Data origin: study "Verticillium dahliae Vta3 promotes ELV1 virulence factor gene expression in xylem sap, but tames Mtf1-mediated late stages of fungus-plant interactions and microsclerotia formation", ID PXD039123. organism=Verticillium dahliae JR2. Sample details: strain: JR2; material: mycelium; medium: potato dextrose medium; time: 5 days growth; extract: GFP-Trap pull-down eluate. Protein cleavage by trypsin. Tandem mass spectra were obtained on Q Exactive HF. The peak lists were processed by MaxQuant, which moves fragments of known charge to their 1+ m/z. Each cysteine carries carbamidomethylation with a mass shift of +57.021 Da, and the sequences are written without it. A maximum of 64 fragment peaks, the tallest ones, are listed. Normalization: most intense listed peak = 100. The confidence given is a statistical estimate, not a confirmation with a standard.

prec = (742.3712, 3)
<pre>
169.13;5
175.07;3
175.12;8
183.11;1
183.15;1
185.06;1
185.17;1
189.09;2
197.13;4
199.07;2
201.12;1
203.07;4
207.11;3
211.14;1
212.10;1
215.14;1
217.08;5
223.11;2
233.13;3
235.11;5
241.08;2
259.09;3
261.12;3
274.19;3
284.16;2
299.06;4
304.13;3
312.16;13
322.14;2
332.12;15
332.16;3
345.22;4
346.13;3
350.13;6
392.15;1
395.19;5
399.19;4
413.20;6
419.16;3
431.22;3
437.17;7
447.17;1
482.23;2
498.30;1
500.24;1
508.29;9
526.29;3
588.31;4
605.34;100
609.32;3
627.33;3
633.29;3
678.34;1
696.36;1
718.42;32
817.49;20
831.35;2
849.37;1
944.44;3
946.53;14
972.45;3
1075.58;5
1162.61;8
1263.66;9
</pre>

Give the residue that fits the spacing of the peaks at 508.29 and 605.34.
Difference 97.05, in line with proline (P) (residue mass 97.05).

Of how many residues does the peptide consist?
Peptide length = 20 residues.

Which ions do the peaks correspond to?
175.12 = y1, 274.19 = y2, 345.22 = y3, 508.29 = y4, 605.34 = y5, 718.42 = y6, 817.49 = y7, 946.53 = y8, 1075.58 = y9, 1162.61 = y10, 1263.66 = y11, 203.07 = b2, 350.13 = b3, 437.17 = b4, 633.29 = b6, 849.37 = b8, 588.31 = y5-NH3, 185.06 = b2-H2O, 332.12 = b3-H2O, 419.16 = b4-H2O, 831.35 = b8-H2O, 944.44 = b9-H2O, 175.07 = a2, 322.14 = a3, 169.13 = internal-PV-CO, 183.15 = internal-LP-CO, 189.09 = internal-TS, 197.13 = internal-PV, 199.07 = internal-DT-H2O, 207.11 = internal-SF-CO, 211.14 = internal-LP, 215.14 = internal-TL, 217.08 = internal-DT, 233.13 = internal-PY-CO, 235.11 = internal-SF, 241.08 = internal-EE-H2O, 259.09 = internal-EE, 261.12 = internal-PY, 284.16 = internal-SPV, 312.16 = internal-PVD, 332.16 = internal-FSP, 346.13 = internal-SEE, 399.19 = internal-SPVD, 413.20 = internal-PVDT, 447.17 = internal-TSEE, 526.29 = internal-PVDTL, 627.33 = internal-PVDTLT

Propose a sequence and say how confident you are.
DSFSPVDTLTSEEVLPYAVR, 99%

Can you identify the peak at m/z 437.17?
At m/z 437.17 the ion is b4, which denotes the first 4 residues (DSFS), charge 1+.

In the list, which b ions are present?
b2, b3, b4, b6 and b8.

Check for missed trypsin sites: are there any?
It has none.

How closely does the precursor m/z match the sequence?
Error +0.8 ppm vs. calculated m/z 742.3706.